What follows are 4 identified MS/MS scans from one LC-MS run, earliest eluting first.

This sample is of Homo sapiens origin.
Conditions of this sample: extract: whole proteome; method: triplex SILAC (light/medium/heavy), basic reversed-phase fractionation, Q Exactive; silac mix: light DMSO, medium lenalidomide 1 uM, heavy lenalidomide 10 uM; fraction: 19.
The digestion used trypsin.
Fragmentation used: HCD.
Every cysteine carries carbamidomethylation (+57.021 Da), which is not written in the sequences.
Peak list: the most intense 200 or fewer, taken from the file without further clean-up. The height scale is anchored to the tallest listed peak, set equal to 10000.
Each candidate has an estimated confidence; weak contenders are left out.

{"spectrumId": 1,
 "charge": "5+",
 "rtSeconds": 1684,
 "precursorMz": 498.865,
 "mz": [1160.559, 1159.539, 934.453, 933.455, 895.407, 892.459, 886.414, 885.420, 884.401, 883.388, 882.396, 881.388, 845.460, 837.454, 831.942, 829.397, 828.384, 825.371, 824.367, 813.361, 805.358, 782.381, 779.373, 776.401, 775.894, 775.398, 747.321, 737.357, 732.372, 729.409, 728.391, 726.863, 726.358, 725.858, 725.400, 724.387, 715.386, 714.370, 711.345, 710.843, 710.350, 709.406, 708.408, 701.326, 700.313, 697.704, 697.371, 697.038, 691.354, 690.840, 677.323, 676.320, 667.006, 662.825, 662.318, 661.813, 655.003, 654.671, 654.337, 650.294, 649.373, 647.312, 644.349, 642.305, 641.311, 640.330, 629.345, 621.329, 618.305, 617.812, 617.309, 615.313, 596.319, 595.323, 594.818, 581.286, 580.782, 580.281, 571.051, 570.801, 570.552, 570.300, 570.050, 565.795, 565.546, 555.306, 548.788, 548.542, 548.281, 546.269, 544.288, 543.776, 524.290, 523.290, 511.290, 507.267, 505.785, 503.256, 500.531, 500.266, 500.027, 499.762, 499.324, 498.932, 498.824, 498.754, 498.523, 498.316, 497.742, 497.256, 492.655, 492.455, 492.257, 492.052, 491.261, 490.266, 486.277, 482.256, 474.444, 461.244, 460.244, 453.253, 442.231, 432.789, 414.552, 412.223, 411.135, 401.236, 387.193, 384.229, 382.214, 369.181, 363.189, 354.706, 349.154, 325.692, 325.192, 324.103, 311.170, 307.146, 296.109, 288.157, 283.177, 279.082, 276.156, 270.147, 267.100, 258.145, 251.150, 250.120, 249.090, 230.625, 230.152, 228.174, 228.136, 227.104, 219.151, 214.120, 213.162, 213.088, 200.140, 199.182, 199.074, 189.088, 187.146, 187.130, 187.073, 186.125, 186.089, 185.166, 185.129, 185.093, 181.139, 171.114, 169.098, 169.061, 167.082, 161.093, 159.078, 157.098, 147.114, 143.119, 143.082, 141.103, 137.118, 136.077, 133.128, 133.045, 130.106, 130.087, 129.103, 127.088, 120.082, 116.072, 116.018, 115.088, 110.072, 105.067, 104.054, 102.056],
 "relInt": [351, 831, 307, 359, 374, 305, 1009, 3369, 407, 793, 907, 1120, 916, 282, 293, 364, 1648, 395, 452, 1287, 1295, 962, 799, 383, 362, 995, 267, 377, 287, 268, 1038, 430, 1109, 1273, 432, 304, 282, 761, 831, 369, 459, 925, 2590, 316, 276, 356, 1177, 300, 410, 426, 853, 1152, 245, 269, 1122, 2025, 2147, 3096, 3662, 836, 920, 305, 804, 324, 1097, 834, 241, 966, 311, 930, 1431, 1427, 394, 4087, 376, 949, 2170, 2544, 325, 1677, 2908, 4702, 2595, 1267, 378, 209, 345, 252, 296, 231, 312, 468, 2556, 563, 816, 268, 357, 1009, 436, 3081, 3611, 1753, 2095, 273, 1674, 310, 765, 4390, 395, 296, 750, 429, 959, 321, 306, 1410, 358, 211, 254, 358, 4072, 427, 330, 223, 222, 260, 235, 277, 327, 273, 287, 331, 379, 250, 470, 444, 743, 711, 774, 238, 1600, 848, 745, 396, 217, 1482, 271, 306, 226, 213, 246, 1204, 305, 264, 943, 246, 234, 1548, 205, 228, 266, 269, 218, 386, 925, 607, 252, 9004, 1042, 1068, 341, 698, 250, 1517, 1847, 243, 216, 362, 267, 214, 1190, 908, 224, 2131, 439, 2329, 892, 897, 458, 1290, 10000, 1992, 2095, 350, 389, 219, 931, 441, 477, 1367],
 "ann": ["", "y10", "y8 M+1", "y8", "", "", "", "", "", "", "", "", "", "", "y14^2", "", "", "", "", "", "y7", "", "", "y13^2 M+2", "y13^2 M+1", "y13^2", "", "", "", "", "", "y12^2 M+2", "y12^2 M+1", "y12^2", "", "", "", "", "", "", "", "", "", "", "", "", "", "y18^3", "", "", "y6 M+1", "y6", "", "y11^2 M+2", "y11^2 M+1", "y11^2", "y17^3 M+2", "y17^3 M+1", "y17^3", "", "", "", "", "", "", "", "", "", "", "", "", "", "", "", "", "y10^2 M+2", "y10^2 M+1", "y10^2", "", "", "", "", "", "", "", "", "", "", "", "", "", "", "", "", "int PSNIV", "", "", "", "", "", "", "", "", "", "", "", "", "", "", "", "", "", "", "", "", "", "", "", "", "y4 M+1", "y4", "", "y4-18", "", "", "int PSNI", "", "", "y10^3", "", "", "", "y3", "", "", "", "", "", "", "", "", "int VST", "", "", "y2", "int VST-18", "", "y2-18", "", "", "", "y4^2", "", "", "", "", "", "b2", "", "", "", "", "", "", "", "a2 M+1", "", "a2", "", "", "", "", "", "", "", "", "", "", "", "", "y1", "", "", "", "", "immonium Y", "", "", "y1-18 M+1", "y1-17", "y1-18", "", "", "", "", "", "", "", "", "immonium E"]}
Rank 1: NVSTKPSNIVKYPEKESEPSEK
Confidence: 99%
Other contenders: none

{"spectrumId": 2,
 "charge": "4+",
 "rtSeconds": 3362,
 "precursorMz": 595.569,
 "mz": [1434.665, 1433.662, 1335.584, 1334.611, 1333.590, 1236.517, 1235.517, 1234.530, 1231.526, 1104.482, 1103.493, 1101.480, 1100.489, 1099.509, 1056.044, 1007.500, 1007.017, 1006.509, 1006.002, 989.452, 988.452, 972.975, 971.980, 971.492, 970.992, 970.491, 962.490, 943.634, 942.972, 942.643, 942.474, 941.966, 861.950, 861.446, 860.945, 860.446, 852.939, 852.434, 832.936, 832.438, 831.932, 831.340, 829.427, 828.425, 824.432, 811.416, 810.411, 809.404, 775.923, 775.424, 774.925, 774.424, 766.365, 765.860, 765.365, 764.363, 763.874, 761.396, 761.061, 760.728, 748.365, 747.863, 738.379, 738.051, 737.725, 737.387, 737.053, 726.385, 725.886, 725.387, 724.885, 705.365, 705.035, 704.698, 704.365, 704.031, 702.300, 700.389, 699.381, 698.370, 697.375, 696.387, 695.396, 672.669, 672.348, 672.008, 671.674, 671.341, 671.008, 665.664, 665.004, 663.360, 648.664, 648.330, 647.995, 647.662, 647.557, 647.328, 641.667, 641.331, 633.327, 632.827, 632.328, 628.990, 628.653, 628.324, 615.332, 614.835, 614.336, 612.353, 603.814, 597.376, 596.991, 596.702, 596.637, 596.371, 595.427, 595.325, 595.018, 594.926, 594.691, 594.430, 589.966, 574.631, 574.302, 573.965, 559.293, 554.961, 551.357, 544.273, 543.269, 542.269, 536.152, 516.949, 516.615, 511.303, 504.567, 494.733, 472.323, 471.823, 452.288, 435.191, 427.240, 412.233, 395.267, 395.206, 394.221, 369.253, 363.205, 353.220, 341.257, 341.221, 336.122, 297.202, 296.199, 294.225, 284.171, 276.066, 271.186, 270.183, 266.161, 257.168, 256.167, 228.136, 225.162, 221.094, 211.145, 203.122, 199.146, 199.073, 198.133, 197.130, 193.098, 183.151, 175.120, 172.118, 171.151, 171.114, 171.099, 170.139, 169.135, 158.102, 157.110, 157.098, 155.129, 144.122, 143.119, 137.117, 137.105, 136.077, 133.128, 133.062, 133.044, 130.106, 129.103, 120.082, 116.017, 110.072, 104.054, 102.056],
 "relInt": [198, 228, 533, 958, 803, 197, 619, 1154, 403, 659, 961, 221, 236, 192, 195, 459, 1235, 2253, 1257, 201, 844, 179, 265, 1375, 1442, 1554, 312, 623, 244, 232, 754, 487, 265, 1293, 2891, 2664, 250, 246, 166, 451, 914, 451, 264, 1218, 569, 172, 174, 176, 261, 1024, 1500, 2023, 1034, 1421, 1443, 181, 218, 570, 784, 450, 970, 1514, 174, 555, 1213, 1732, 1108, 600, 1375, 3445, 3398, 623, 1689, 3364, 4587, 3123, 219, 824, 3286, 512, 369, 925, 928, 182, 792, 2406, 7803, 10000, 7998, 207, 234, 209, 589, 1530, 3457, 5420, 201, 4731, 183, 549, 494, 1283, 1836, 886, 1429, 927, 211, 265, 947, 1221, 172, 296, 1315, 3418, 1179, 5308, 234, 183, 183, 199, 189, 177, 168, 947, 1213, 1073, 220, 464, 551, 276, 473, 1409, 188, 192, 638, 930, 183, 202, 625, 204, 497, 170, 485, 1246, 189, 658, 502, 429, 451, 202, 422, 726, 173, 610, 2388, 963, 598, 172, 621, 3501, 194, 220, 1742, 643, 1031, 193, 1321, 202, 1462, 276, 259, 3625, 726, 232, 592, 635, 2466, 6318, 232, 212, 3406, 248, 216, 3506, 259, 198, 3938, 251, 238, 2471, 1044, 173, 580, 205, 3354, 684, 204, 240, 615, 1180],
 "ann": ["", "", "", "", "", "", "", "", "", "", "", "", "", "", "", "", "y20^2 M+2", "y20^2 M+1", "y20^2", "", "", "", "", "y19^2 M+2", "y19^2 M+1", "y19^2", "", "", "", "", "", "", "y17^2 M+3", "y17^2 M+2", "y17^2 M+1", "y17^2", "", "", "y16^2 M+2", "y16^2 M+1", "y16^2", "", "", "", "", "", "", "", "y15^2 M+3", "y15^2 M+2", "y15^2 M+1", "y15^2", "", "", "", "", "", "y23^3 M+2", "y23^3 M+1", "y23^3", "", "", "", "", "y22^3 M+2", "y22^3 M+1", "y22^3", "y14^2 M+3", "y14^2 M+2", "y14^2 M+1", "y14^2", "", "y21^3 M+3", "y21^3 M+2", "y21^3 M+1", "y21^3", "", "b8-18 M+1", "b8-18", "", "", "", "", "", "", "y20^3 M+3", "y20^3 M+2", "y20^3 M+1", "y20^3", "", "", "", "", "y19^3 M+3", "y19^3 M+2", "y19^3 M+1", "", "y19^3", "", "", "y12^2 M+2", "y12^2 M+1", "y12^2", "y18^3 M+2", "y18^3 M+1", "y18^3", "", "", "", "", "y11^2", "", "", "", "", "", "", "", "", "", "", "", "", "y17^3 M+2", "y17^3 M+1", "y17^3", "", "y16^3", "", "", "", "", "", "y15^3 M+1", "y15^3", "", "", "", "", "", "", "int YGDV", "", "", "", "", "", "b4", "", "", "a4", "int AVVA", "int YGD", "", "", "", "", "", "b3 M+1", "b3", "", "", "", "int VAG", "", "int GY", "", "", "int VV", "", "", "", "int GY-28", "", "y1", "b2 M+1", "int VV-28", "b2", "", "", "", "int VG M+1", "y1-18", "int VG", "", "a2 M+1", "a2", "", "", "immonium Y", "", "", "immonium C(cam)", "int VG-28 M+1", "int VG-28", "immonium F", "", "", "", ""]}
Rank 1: VAVVAGYGDVGKGCAQALRGFGAR
Confidence: 99%
Other contenders: none

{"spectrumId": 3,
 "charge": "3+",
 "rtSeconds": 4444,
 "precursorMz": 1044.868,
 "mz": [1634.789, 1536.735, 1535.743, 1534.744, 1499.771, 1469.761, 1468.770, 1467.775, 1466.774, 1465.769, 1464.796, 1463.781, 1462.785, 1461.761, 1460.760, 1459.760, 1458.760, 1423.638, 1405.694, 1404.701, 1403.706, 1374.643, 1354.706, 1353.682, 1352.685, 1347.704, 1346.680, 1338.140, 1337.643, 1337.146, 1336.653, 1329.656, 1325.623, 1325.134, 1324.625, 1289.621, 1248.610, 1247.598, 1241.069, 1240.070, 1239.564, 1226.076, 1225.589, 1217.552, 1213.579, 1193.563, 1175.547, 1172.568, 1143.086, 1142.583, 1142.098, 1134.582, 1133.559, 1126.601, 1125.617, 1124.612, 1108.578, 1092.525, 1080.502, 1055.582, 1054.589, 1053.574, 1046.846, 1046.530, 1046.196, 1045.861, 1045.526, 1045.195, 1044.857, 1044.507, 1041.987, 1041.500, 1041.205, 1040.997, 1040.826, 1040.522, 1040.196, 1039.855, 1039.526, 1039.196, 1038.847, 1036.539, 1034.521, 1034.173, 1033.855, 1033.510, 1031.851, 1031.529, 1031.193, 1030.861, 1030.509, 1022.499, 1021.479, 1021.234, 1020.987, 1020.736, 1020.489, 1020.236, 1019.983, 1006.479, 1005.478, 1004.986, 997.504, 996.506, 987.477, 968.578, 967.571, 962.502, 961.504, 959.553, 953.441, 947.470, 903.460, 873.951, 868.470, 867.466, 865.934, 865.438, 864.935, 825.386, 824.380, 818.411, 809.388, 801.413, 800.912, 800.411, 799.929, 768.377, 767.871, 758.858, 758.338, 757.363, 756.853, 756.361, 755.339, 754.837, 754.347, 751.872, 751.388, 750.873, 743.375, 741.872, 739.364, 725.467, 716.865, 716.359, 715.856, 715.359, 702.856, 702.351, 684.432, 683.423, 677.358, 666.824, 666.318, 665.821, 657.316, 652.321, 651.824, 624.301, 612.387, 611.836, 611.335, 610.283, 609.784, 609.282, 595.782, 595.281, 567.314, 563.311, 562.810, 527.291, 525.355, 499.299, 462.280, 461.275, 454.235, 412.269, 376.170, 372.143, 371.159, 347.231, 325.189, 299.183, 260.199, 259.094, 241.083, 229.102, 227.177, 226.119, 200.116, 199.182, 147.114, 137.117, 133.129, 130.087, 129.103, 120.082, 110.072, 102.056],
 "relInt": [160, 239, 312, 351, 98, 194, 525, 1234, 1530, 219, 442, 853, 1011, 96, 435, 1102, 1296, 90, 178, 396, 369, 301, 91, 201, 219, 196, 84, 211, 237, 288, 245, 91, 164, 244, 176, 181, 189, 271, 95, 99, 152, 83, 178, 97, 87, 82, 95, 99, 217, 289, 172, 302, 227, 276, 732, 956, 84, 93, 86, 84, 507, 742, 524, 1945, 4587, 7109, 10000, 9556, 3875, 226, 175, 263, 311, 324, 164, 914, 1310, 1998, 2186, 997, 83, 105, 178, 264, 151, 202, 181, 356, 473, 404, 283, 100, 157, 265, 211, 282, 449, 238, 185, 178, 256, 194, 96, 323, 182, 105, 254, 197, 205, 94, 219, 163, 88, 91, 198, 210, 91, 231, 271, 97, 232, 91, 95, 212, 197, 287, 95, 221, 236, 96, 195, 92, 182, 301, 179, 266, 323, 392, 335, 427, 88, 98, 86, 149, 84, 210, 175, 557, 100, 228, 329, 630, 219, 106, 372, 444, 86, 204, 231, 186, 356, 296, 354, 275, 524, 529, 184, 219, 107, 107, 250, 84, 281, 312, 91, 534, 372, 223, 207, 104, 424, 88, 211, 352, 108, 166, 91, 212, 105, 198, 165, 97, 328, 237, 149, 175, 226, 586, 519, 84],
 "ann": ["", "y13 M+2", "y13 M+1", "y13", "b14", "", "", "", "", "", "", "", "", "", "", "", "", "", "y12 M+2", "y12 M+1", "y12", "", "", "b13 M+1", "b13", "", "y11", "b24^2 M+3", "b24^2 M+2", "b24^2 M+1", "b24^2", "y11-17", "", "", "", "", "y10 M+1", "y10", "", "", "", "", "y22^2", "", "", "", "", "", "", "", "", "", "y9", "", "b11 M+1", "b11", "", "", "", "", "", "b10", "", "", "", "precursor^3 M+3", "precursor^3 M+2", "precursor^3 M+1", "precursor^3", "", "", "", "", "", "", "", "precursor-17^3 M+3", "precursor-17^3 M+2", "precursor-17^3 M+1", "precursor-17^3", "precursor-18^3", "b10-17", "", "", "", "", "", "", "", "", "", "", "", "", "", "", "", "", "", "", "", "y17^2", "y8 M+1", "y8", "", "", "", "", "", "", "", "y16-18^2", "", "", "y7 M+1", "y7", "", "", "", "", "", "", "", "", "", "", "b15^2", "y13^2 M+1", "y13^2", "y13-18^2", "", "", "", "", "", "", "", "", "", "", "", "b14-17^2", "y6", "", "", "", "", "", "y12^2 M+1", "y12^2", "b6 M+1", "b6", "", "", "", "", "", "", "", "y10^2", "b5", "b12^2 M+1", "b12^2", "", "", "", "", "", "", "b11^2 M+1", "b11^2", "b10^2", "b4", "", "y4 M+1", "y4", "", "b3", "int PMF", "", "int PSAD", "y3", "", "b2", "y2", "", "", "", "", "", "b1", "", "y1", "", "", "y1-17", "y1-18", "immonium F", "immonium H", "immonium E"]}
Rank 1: [Carbamyl]-RVIISAPSADAPMFVMGVNHEKYDNSLK
Confidence: 99%
Other contenders: none

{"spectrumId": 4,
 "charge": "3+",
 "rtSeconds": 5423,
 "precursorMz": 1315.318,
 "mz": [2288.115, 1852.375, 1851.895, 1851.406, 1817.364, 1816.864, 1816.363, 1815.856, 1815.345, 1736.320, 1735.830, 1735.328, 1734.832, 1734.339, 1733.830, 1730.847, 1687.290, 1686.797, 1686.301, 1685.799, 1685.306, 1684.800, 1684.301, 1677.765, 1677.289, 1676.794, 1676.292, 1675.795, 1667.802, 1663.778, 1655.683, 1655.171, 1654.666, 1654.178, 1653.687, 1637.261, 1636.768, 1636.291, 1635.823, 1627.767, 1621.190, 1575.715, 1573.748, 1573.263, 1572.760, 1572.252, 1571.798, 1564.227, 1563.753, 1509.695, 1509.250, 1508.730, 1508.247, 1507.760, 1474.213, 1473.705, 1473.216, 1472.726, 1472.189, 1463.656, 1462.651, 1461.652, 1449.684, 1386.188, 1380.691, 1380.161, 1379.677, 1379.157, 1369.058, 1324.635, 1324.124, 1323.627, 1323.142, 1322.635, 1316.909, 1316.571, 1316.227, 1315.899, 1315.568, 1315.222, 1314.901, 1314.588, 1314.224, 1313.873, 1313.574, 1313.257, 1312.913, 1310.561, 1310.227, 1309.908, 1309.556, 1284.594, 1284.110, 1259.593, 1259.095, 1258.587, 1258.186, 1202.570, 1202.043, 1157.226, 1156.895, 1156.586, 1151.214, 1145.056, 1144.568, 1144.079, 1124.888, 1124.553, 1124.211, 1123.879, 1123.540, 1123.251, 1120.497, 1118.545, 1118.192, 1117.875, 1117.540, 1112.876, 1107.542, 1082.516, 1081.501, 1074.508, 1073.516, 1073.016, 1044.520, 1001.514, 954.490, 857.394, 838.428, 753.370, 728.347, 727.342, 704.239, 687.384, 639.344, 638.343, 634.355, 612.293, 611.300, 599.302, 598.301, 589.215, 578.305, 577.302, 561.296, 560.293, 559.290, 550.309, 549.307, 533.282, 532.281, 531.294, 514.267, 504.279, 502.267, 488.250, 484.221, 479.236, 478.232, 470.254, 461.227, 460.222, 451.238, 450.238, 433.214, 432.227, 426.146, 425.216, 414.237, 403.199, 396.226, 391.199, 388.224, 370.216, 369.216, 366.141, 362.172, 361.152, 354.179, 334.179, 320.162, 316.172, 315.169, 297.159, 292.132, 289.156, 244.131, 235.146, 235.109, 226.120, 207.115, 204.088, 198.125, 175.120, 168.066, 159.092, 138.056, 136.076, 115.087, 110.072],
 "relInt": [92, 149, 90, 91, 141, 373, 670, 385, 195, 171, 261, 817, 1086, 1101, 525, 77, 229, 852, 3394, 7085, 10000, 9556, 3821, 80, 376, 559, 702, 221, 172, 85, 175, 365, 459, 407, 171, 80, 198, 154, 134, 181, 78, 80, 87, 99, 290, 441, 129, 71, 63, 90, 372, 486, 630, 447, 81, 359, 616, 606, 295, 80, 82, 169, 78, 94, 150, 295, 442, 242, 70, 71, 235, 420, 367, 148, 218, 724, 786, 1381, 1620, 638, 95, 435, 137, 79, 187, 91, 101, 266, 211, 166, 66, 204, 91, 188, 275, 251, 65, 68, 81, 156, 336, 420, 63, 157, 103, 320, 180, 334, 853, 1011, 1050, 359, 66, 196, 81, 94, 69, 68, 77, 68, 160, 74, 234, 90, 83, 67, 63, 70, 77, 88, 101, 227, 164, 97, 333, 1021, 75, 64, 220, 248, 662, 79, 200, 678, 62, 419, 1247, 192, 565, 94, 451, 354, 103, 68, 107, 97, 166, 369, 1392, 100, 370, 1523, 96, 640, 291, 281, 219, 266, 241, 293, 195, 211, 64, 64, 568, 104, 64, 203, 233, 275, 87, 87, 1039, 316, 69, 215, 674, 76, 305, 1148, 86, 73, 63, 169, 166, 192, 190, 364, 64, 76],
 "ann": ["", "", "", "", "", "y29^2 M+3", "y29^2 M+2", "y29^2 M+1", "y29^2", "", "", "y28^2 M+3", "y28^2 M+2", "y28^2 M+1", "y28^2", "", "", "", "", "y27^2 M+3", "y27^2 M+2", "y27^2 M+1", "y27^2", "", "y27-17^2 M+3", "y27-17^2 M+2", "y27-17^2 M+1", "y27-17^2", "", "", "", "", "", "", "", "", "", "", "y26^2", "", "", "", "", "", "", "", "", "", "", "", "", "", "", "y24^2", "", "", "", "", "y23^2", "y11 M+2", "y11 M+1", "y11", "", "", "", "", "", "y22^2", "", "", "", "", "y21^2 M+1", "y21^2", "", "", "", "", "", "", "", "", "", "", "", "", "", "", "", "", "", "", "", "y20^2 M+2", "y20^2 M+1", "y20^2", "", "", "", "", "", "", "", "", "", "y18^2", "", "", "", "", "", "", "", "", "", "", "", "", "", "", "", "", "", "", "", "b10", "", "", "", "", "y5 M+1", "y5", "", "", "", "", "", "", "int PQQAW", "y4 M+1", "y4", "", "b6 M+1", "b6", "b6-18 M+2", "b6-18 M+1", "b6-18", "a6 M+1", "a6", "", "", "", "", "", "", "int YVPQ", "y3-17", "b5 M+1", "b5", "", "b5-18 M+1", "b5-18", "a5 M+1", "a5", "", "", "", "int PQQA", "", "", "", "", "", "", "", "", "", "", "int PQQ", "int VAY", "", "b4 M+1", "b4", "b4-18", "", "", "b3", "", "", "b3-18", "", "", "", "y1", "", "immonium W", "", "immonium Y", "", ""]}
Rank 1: GSVAYVPQQAWIQNDSLRENILFGCQLEEPYYR
Confidence: 90%
Other contenders: none